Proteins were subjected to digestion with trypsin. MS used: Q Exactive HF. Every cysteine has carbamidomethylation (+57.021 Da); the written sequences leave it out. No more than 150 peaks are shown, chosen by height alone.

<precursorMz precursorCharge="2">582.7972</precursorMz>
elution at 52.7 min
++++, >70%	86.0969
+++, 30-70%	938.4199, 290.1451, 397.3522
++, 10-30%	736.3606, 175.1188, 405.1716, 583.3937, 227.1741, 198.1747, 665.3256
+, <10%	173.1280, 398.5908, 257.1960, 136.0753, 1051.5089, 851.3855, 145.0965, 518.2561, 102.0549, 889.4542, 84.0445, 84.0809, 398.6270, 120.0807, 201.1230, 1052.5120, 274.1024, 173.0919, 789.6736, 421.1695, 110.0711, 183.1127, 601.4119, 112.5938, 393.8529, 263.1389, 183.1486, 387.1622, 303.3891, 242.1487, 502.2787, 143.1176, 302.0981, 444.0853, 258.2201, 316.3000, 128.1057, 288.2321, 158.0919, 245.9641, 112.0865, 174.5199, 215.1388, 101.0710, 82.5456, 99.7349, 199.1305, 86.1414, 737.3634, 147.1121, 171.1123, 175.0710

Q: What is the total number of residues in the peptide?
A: Length: 10 residues.

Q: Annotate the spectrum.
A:
y1	175.1188
y2	290.1451
y3	405.1716
y4	518.2561
y5	665.3256
y6	736.3606
y7	851.3855
y8	938.4199
y9	1051.5089
b2	227.1741
y1-NH3	158.0919
y3-H2O	387.1622
int. LS-CO	173.1280
int. LS-H2O	183.1127
int. LS	201.1230
int. SDA	274.1024
int. SDAF	421.1695
imm(L/I)	86.0969
imm(R-NH3)	112.0865
imm(F)	120.0807
y6 isotope	737.3634
y9 isotope	1052.5120

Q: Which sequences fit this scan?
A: ILSDAFIN(deam)DR
Estimated confidence: 99%
Close rivals: none

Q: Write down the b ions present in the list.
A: b2.

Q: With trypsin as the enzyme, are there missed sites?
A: No.

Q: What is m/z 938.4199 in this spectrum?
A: The peak at m/z 938.4199 belongs to y8, i.e. the last 8 residues (SDAFINDR), charge 1+.

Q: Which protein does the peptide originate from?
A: Basement membrane-specific heparan sulfate proteoglycan core protein (A0A5K4F322), residues 2349 to 2358; the same sequence is also encoded elsewhere (other genes: 1).